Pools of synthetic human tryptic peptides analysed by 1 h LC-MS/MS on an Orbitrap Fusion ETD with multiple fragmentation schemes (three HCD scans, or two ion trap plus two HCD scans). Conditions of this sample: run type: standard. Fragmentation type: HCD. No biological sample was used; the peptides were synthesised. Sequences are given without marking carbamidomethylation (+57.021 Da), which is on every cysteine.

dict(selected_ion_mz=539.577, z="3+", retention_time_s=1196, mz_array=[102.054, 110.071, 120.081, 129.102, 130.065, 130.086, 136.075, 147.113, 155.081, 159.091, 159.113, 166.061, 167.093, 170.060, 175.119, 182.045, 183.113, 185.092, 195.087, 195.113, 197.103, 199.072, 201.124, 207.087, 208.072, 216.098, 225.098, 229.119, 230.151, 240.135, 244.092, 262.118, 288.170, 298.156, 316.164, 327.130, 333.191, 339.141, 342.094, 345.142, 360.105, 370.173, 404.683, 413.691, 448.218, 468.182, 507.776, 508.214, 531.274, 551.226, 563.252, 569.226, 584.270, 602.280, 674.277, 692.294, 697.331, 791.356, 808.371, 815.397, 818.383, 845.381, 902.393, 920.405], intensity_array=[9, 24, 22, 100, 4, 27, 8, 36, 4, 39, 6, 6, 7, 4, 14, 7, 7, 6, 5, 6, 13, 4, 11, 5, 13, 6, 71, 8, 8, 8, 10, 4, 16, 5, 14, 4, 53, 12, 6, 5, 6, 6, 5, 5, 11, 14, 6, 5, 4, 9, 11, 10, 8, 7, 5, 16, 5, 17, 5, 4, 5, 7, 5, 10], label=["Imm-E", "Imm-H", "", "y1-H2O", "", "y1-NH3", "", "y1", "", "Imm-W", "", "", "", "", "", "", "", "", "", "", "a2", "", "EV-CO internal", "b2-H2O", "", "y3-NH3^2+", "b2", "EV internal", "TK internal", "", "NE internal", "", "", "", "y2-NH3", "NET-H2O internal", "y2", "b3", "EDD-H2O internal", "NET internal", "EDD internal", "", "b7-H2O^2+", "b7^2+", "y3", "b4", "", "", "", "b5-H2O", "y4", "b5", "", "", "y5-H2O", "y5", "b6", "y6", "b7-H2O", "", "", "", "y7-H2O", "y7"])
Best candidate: SHNETKEVEDDWK 0.99
Modifications: none
Chemical formula: C68H101N19O27
Calculated monoisotopic mass: 1615.7114 Da
Explained intensity: 74%
Bond coverage: 11 of 12
Neutral mass: 1615.709 Da
Stretches of unproven order: S1-H2